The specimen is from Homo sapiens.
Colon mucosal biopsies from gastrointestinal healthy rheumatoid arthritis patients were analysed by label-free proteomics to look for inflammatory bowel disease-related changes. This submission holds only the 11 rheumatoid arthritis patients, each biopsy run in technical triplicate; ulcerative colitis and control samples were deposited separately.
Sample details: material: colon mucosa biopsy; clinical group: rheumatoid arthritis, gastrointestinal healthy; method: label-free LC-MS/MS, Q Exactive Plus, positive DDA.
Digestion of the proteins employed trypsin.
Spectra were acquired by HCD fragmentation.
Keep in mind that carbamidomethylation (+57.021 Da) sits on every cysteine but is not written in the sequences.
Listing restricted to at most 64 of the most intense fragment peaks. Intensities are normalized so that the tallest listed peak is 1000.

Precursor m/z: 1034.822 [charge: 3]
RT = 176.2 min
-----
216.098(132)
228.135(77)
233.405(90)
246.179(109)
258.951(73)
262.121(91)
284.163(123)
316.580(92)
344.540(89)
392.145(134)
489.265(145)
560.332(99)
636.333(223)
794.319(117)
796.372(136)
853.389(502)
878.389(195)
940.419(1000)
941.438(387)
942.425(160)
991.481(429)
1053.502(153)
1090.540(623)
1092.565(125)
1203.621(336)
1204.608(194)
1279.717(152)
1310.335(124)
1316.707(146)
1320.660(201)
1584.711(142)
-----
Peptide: KYPTDGSEIVLLTDGEDN[Deamidated]TISGCFNEVK (likely) or KYPTDGSEIVLLTDGEDNTISGCFNEVK isolated at M+1 (unlikely)
Source protein: Calcium-activated chloride channel regulator 1 (CLCA1, A8K7I4)
Location: 399-426
Taxon: Homo sapiens
Neutral mass: 3101.444 Da
Peak identities for the leading candidate:
| m/z | ion |
|---|---|
| 246.179 | y2 |
| 262.121 | internal-FN |
| 489.265 | y4 |
| 636.333 | y5 |
| 796.372 | y6 |
| 853.389 | y7 |
| 878.389 | b8 |
| 940.419 | y8 |
| 991.481 | b9 |
| 1053.502 | y9 |
| 1090.540 | b10 |
| 1203.621 | b11 |
| 1316.707 | b12 |